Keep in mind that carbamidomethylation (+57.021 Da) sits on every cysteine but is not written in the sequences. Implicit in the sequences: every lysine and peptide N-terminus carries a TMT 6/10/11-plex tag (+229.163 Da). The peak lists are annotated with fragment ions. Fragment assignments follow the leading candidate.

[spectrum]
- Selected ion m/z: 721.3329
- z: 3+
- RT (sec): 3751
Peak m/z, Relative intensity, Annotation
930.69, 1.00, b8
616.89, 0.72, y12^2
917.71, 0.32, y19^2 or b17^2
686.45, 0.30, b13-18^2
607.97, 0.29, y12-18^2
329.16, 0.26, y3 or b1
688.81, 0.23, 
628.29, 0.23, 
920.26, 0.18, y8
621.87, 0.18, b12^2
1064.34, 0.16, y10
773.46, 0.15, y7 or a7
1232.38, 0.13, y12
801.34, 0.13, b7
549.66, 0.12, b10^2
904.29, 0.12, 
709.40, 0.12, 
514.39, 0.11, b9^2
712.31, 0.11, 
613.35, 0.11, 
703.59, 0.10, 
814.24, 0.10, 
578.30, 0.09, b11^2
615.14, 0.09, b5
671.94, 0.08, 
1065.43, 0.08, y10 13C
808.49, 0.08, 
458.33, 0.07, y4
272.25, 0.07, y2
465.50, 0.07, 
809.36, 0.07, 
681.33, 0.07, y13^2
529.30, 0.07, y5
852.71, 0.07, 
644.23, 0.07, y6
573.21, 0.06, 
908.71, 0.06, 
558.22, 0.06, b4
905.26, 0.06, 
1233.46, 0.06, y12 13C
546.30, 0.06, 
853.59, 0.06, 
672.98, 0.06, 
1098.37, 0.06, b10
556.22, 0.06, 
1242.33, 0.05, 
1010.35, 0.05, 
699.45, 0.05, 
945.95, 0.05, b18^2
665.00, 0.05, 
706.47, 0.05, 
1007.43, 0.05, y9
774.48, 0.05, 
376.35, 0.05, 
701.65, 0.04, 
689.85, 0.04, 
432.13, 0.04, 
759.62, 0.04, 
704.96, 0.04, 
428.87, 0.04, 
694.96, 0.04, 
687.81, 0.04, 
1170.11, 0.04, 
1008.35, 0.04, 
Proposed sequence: VDGGGGEEPAGSFEDAEGPR (confident)
PTMs: only the fixed ones
Molecular formula: C87[13C]4H137N24[15N]O36
Error: +0.3 ppm
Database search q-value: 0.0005
Protein match: Potassium/sodium hyperpolarization-activated cyclic nucleotide-gated channel 1 (Hcn1, O88704)
Taxon: Mus musculus
Neutral mass: 2160.977 Da

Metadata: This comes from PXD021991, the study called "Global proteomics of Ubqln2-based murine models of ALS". The study covers Homo sapiens and Mus musculus. The study asks how loss or mutation of the proteasome shuttle UBQLN2, linked to familial ALS/FTD, changes the proteome of mouse neural tissue. This dataset is one TMT10-plex of hippocampus from Ubqln2 knockout and wild-type littermate male mice. It was split into 12 high-pH reversed-phase fractions, each analysed by SPS-MS3. Sample conditions: material: hippocampus; tmt channels: Ubqln2 knockout and wild type littermates mixed; method: TMT10-plex SPS-MS3, Orbitrap Fusion; fraction: 4. Proteolytic enzyme: trypsin. These are CID spectra. Expect fragment mass errors of up to 0.5 m/z.